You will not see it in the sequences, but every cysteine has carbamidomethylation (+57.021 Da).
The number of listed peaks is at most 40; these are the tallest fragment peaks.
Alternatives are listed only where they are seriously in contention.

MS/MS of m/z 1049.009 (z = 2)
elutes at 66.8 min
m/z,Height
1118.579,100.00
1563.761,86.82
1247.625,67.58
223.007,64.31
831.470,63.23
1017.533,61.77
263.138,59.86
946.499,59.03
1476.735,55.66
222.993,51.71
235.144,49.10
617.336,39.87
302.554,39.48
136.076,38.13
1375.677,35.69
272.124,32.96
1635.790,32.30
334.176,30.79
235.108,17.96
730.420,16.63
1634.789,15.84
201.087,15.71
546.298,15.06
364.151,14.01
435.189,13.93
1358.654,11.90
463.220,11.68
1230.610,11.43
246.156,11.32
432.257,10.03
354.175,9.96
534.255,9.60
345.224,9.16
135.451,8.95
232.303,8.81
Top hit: VYAEASTQETADTLANSVAR
Reliability: 99%
Modifications: none; Monoisotopic mass: 2096.0022 Da; Share of listed intensity explained: 81%; Cleavages seen: 17 of 19; Neutral mass: 2096.003 Da
Annotation: imm. Y at 136.076, internal AE at 201.087, internal YA at 235.108, a_2 at 235.144, y_2 at 246.156, b_2 at 263.138, internal AEA at 272.124, b_3 at 334.176, y_3 at 345.224, internal YAE at 364.151, y_4 at 432.257, internal YAEA at 435.189, b_4 at 463.220, b_5 at 534.255, y_5 at 546.298, y_6 at 617.336, y_7 at 730.420, y_8 at 831.470, y_9 at 946.499, y_10 at 1017.533, y_11 at 1118.579, y_12 at 1247.625, y_13-NH3 at 1358.654, y_13 at 1375.677, y_14 at 1476.735, y_15 at 1563.761, y_16 at 1634.789

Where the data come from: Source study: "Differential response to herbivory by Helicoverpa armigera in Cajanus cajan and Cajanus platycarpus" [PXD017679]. Source species: Cajanus cajan. Sample details: material: leaf. Protein digestion was performed with trypsin. The instrument was Q Exactive HF.